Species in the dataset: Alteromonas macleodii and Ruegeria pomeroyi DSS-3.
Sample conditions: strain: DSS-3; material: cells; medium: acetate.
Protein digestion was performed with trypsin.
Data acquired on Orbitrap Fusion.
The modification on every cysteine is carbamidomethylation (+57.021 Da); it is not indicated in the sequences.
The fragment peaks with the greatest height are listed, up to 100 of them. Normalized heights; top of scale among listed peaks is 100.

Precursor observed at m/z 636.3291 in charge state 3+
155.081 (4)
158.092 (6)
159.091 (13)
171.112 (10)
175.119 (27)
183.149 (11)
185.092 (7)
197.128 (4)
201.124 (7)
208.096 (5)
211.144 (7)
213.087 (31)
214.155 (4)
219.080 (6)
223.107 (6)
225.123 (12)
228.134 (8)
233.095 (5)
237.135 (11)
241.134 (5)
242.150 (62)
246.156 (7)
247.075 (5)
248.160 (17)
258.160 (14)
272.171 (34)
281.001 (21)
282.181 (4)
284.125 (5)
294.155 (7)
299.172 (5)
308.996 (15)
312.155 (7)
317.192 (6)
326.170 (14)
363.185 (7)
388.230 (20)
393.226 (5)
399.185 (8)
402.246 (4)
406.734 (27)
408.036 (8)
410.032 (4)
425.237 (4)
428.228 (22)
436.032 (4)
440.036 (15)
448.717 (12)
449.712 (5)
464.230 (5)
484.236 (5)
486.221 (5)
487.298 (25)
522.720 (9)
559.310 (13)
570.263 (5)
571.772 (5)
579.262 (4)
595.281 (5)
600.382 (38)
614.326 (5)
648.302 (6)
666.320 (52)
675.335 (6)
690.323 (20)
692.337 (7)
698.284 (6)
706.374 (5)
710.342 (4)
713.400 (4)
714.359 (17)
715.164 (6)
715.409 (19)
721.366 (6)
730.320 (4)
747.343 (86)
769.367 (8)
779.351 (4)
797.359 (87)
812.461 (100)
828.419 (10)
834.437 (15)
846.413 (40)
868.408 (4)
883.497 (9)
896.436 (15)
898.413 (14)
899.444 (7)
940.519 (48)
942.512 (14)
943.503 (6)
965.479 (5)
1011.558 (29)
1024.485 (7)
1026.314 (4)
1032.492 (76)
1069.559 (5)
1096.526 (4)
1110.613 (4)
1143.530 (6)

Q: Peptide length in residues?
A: Number of residues: 20.

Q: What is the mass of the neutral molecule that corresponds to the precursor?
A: The neutral mass is 1905.965 Da, from (m/z − 1.00728) × 3.

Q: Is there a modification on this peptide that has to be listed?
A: No, none.

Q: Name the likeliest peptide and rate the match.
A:
#1 VHGVSDAMVAGAPDIVAAAR	0.99

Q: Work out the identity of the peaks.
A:
158.092 y1-NH3
171.112 VA internal
175.119 y1
185.092 PD-CO internal
213.087 PD internal
228.134 VAG internal
237.135 b2
242.150 VAA internal
246.156 y2
284.125 APD internal
294.155 b3
299.172 VAGA internal
317.192 y3
326.170 PDI internal
388.230 y4
393.226 b4
399.185 b8²⁺
406.734 y8²⁺
425.237 PDIV internal
448.717 b9²⁺
484.236 b10²⁺
487.298 y5
595.281 b6
600.382 y6
648.302 b7-H2O
666.320 b7
715.409 y7
769.367 a8
779.351 b8-H2O
797.359 b8
812.461 y8
883.497 y9
896.436 b9
940.519 y10
1011.558 y11
1024.485 b11

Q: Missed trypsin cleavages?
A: None present.

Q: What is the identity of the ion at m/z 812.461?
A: It is y8 at m/z 812.461: the last 8 residues (PDIVAAAR), charge 1+.

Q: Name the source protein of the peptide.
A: DNA-directed DNA polymerase (SPO1807, Q5LSG1, Ruegeria pomeroyi), residues 331 to 350.

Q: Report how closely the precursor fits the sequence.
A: Calculated m/z 636.3316 implies an error of -4.0 ppm.